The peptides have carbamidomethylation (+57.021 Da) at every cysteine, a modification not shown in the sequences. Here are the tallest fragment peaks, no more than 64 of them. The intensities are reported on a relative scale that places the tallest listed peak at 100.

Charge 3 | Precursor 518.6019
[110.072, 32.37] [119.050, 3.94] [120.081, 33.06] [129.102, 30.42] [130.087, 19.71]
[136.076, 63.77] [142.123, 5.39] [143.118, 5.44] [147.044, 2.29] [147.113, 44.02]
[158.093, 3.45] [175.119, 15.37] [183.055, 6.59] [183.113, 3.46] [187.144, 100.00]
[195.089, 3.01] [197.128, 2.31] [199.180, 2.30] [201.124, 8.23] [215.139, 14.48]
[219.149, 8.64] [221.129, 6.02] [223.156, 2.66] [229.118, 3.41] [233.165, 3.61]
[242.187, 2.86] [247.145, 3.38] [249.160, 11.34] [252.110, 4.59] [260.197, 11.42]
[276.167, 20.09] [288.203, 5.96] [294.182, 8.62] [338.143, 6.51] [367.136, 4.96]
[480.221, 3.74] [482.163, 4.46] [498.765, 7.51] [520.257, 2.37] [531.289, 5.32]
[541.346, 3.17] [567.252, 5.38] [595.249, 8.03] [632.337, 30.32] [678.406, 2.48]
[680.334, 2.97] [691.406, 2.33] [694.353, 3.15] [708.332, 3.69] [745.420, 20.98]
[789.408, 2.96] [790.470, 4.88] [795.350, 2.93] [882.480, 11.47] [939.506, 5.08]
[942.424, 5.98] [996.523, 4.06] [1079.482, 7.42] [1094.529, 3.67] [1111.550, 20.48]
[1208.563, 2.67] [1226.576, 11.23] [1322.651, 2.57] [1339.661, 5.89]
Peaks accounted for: 110.07 immonium H | 158.09 y1-NH3 | 175.12 y1 | 187.14 a2 | 195.09 int(GH) | 197.13 b2-H2O | 201.12 int(LD-CO) | 215.14 b2 | 229.12 int(LD) | 252.11 int(GGH) | 276.17 y2 | 367.14 int(N[+0.9840]GGH) | 498.77 y9²⁺ | 632.34 y5 | 745.42 y6 | 882.48 y7 | 939.51 y8 | 996.52 y9 | 1094.53 y10-NH3 | 1111.55 y10 | 1208.56 y11-H2O | 1226.58 y11 | 1339.66 y12
Best candidate: TILDN[+0.9840]GGHIINETR, confident, 99%
Chemical formula: C65H108N20O24
Matched intensity: 48%
Cleavages seen: 10 of 13

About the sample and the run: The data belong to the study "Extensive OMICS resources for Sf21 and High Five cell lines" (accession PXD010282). Species in the dataset: Spodoptera frugiperda and Trichoplusia ni. Recorded for this sample: strain: Sf21; material: cells; extract: tryptic peptides, high pH reversed-phase prefractionated; method: MaxQuant Andromeda peak list, HCD FTMS. Protease: trypsin. Processing: isotope clusters collapsed and converted to charge 1; other peaks left as measured.